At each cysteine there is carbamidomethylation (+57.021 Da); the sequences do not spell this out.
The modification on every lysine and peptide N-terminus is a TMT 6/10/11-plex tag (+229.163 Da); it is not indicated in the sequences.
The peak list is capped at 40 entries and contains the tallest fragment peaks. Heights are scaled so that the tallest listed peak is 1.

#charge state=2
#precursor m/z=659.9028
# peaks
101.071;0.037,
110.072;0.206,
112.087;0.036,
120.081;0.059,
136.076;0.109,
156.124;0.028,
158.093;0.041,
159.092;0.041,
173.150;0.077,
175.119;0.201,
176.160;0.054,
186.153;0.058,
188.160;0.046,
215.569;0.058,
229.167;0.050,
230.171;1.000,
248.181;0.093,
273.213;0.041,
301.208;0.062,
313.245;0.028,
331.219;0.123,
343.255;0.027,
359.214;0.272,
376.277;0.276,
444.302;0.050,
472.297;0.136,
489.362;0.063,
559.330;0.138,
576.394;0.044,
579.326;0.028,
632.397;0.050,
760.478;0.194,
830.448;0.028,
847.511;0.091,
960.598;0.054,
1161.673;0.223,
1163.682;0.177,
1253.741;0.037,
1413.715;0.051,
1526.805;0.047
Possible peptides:
* ELSPSSLK (99%)
Mods: only the fixed ones; Elemental formula: C53[13C]8H105N11[15N]2O18; Bonds covered: 6 of 7; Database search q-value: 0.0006; Protein: Microtubule-associated serine/threonine-protein kinase 4 (MAST4, O15021); Residues: 1858-1865; Order taken from the database: P4-S5
Assignments: 376.277 = y1+, 489.362 = y2+, 576.394 = y3+, 760.478 = y5+, 847.511 = y6+, 960.598 = y7+, 359.214 = b1+, 472.297 = b2+, 559.330 = b3+, 830.448 = b6+, 331.219 = a1+, 444.302 = a2+, 230.171 = intact tag

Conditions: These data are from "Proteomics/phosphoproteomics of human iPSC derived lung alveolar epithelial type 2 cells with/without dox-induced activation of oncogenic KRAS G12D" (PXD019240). The sample under study is from Homo sapiens. Enzymatic digestion was performed using trypsin. Acquisition instrument: Q Exactive HF-X. The peak lists were processed by MaxQuant, which moves fragments of known charge to their 1+ m/z.